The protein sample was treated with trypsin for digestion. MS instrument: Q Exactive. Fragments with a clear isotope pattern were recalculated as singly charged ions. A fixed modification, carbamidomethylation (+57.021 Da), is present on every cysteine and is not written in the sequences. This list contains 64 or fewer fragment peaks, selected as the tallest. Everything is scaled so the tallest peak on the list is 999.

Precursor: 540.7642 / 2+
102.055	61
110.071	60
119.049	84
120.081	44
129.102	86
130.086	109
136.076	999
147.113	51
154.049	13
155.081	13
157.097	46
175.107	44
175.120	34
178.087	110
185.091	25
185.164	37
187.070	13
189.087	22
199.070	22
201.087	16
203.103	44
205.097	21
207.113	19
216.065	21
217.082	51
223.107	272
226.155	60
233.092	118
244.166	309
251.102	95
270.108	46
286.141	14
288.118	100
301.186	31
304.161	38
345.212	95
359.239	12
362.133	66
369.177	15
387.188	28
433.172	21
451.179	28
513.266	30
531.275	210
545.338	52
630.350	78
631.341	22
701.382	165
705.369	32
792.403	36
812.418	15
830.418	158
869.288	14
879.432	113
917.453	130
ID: no confident match
Observed mass: 1079.514 Da